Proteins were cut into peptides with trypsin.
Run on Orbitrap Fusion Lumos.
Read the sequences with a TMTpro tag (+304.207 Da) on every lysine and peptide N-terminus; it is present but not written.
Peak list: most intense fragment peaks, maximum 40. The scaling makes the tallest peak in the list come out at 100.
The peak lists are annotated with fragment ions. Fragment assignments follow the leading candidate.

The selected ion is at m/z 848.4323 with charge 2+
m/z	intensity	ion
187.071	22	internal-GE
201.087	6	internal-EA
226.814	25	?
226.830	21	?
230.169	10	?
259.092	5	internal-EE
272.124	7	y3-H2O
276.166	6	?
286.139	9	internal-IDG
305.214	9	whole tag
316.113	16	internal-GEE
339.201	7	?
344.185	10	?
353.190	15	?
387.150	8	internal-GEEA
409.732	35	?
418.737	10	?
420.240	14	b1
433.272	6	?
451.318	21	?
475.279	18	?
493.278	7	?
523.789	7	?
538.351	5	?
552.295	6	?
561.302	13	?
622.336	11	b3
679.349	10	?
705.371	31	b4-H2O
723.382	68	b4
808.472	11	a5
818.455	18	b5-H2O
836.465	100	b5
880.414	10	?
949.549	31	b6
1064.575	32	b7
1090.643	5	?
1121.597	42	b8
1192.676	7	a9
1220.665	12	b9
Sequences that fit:
- DTTTIIDGVGEEAA: secure
PTMs: only the fixed ones; Formula: C65[13C]7H119N15[15N]2O29; Calculated mass: 1694.8535 Da; Precursor error: -2.0 ppm; Intensity explained: 65%; Cleavages seen: 8 of 13; Precursor neutral mass: 1694.850 Da; Cleavage: one end was not made by the enzyme; Order not fixed by the main ion series: G10-A14